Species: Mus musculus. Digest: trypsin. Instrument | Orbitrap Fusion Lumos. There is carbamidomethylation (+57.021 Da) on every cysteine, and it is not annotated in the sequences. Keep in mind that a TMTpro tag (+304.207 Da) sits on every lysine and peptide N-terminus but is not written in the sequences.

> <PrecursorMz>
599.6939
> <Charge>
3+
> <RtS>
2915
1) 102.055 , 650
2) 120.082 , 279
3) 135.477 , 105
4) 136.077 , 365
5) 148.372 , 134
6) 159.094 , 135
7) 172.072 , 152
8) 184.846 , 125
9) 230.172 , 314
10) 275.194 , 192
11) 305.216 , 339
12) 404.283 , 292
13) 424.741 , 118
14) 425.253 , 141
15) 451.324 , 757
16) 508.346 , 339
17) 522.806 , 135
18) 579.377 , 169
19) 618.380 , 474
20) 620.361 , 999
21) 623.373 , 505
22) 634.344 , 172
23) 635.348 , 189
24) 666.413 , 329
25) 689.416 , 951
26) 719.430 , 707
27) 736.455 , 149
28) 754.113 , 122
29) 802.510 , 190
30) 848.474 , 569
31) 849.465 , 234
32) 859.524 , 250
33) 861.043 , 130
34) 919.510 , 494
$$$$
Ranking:
  VSEVEAVLSQK [0.99]
PTMs: only the fixed ones
Calculated mass: 1796.0541 Da
Bonds covered: 8 of 10
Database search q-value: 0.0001
Organism: Mus musculus
Order not fixed by the main ion series: S2-E3, V7-L8
Marked peaks:
102.055 imm. E
305.216 whole tag
404.283 b1
451.324 y1
579.377 y2
620.361 b3
666.413 y3
719.430 b4
848.474 b5
919.510 b6